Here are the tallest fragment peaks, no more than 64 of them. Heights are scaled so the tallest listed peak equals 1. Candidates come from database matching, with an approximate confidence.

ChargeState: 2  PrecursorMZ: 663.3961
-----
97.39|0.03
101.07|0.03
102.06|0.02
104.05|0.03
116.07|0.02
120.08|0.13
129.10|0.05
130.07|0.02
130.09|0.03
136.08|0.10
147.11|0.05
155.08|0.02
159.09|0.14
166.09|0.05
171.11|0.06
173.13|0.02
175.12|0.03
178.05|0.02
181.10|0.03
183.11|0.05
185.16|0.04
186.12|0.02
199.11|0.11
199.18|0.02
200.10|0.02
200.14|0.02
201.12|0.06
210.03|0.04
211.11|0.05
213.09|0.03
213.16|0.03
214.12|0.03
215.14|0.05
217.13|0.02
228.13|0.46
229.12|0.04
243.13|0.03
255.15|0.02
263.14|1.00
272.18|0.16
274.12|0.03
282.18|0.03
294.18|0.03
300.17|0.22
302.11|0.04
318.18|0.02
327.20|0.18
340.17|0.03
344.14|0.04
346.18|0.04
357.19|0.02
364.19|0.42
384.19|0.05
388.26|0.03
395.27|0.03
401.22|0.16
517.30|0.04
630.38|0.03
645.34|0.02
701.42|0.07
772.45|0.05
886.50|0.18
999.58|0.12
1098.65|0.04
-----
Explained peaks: y1 +K (147.11) | y3 +QL (388.26) | y4 +E (517.30) | y5 +L (630.38) | y6 +A (701.42) | y7 +A (772.45) | y8 +N (886.50) | y9 +I (999.58) | y10 +V (1098.65) | b2 +LN (228.13) | b3 +V (327.20) | y1-H2O (129.10) | y1-NH3 (130.09) | b2-NH3 (211.11) | a2 (200.14) | immonium Q (101.07) | immonium E (102.06)
Assignment: LNVINAALEQLK
Conf.: 99%
Competing matches: none in contention
Modifications: none
Elemental formula: C59H104N16O18
Theoretical neutral mass: 1324.7715 Da
Mass error: +4.7 ppm
Source protein: GB1/RHD3-type G domain-containing protein (PLOB_00006634, A0ABN8NDN4)
Protein positions: 35-46
Stretches of unproven order: L1-N2, Q10-L11

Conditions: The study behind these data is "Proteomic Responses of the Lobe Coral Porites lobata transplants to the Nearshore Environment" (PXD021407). Sample: Porites lobata. The sample: material: coral fragment; extract: host S9 post-mitochondrial protein fraction, tryptic digest. Cleaved with trypsin. Instrument: Q Exactive, HCD.